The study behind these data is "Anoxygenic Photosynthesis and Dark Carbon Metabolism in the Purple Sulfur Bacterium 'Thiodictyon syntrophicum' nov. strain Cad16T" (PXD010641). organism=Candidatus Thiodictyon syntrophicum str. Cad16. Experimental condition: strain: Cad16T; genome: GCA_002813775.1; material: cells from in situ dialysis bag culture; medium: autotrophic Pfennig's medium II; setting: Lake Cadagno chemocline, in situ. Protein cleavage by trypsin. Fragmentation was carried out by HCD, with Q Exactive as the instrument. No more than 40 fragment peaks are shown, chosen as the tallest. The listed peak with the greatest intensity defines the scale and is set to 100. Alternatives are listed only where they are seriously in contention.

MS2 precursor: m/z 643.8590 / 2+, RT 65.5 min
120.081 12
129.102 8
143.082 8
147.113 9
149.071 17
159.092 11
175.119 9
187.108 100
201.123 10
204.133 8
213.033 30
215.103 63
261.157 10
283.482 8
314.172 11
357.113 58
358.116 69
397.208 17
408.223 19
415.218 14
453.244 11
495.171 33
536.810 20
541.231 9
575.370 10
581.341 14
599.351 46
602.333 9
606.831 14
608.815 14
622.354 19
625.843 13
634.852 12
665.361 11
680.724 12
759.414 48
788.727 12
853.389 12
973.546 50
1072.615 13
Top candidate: DVVTLHTIFGGK - secure, 99%
Chemical formula: C59H95N15O17
Monoisotopic mass: 1285.7030 Da
Precursor mass error: +0.3 ppm
Explained intensity: 53%
Backbone bonds with an ion: 9 of 11
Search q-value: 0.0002
Taxon: Candidatus Thiodictyon
Order not shown by the fragments: D1-V2, T7-I8
Fragment assignments: 120.08 [Imm-F] | 129.10 [y1-H2O+] | 147.11 [y1+] | 187.11 [a2+] | 201.12 [internal VT] | 204.13 [y2+] | 215.10 [b2+] | 261.16 [y3+] | 314.17 [b3+] | 397.21 [b4-H2O+] | 408.22 [y4+] | 415.22 [b4+] | 453.24 [internal TLHT] | 536.81 [y10++] | 622.35 [y6+] | 634.85 [precursor-H2O++] | 665.36 [b6+] | 759.41 [y7+] | 973.55 [y9+] | 1072.62 [y10+]